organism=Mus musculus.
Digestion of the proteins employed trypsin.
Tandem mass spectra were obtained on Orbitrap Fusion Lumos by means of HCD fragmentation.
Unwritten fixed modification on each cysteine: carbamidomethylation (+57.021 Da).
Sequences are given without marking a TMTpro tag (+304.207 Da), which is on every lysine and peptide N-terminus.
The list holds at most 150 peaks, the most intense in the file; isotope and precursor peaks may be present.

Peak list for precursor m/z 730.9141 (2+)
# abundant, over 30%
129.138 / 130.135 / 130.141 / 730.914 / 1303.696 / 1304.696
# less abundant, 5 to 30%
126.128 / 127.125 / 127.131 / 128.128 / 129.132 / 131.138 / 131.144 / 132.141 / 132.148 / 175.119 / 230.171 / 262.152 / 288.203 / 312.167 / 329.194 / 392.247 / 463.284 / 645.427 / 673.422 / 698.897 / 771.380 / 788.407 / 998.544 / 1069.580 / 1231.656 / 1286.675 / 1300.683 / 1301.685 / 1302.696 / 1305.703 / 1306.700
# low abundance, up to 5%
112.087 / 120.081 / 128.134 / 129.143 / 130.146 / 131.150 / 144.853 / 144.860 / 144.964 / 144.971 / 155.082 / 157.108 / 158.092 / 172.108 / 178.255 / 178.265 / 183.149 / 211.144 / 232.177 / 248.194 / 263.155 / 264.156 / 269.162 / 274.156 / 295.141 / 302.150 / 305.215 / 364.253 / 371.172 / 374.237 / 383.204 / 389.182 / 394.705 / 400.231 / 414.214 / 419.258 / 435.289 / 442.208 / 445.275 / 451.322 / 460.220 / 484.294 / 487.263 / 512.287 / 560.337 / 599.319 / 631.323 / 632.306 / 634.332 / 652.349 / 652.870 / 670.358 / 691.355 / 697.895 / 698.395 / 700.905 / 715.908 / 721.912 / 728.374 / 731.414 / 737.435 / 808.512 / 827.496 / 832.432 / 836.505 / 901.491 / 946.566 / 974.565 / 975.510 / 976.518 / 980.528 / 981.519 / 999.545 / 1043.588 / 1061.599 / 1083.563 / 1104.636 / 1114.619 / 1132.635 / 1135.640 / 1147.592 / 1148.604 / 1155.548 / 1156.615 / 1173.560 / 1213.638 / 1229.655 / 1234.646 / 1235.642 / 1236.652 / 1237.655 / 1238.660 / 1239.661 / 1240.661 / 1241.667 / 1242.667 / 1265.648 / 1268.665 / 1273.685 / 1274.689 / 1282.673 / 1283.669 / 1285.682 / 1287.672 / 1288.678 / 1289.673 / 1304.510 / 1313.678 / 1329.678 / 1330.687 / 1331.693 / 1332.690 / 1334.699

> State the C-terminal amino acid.
Arginine, R.

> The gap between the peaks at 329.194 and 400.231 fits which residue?
The spacing comes out at 71.037. That corresponds to alanine (A), residue mass 71.037.

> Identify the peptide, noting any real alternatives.
SAPLPGFSAPGR (confidence 0.99)

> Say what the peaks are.
112.087 -> imm. R-NH3 | 120.081 -> imm. F | 126.128 -> reporter | 127.125 -> reporter | 127.131 -> reporter | 128.128 -> reporter | 128.134 -> reporter | 129.132 -> reporter | 129.138 -> reporter | 129.143 -> reporter | 130.135 -> reporter | 130.141 -> reporter | 130.146 -> reporter | 131.138 -> reporter | 131.144 -> reporter | 131.150 -> reporter | 132.141 -> reporter | 132.148 -> reporter | 155.082 -> int(PG) | 157.108 -> y1-H2O+ | 158.092 -> y1-NH3+ | 175.119 -> y1+ | 183.149 -> int(PL-CO) | 211.144 -> int(PL) | 302.150 -> int(PGF) | 305.215 -> whole tag | 312.167 -> y3-NH3+ | 329.194 -> y3+ | 364.253 -> a1+ | 383.204 -> y4-NH3+ | 389.182 -> int(PGFS) | 392.247 -> b1+ | 394.705 -> y8++ | 400.231 -> y4+ | 435.289 -> a2+ | 445.275 -> b2-H2O+ | 460.220 -> int(PGFSA) | 463.284 -> b2+ | 487.263 -> y5+ | 512.287 -> int(PLPGF) | 560.337 -> b3+ | 599.319 -> int(PLPGFS) | 634.332 -> y6+ | 645.427 -> a4+ | 673.422 -> b4+ | 691.355 -> y7+ | 721.912 -> parent-H2O++ | 730.914 -> parent++ | 731.414 -> parent++ isotope | 771.380 -> y8-NH3+ | 788.407 -> y8+ | 827.496 -> b6+ | 901.491 -> y9+ | 946.566 -> a7+ | 974.565 -> b7+ | 980.528 -> y10-H2O+ | 981.519 -> y10-NH3+ | 998.544 -> y10+ | 999.545 -> y10+ isotope | 1043.588 -> b8-H2O+ | 1061.599 -> b8+ | 1069.580 -> y11+ | 1104.636 -> a9+ | 1114.619 -> b9-H2O+ | 1132.635 -> b9+

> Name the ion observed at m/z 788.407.
You are looking at y8+ at m/z 788.407, which corresponds to the last 8 residues (PGFSAPGR), charge 1+.

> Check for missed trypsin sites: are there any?
None were missed.

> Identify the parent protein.
Heat shock protein beta-6 (Hspb6, Q5EBG6), residues 16 to 27.

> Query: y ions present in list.
y1, y3, y4, y5, y6, y7, y8, y9, y10 and y11.